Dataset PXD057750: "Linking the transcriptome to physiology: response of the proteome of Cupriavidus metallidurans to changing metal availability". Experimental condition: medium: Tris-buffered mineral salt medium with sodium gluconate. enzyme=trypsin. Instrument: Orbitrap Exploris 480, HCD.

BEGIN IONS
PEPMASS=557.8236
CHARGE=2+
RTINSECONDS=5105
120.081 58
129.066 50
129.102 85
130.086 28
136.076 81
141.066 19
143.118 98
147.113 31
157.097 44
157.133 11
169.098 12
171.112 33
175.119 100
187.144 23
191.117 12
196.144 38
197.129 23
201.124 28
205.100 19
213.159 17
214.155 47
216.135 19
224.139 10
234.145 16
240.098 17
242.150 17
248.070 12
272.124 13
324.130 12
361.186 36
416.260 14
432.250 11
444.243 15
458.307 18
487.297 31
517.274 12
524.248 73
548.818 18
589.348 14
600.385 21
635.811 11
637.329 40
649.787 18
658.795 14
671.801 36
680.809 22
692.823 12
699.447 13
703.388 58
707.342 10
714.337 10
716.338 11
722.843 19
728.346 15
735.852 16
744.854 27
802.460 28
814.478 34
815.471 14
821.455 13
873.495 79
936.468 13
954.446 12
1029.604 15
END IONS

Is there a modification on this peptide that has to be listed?
No, nothing to report.

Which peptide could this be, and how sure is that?
  QIAVNMGLIR: 99%

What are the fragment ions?
* 175.119 = y1
* 458.307 = y4
* 589.348 = y5
* 703.388 = y6
* 802.460 = y7
* 873.495 = y8
* 242.150 = b2
* 224.139 = b2-18
* 214.155 = a2
* 548.818 = parent-18^2
Probably mixed in: EQGVDLSKDVLALQR, 3+, precursor 557.64. Ions: y3 416.260, y4 487.297, y5 600.385, y6 699.447, y7 814.478, y9 1029.604